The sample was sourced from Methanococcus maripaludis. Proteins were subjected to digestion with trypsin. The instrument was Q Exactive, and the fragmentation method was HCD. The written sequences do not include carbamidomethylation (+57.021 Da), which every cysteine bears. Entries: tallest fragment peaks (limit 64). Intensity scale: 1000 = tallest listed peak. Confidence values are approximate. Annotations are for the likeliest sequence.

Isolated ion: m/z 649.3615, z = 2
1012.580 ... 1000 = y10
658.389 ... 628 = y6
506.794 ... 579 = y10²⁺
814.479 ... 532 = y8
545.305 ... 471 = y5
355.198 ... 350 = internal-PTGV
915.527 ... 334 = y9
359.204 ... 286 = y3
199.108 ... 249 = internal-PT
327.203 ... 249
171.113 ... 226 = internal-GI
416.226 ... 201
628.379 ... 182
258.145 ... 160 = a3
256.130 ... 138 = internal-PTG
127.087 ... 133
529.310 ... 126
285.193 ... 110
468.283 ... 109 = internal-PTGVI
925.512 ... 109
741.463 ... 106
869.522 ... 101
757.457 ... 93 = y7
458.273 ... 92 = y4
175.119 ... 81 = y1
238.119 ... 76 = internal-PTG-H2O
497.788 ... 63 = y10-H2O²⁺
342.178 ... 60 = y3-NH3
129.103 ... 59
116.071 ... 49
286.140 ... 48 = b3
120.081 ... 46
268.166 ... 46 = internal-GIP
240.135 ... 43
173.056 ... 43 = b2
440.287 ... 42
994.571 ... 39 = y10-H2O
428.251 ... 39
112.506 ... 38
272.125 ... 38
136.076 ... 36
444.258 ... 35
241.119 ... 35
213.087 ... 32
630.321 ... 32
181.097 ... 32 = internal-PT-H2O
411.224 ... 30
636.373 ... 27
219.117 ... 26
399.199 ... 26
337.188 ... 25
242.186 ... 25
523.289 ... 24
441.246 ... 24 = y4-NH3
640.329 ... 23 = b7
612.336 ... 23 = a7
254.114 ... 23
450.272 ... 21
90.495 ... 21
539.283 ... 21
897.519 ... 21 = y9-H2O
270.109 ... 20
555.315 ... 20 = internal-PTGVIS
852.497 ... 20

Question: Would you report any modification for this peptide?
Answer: No, nothing to report.

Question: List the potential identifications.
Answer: DGIPTGVISVPSR (prob. 0.99)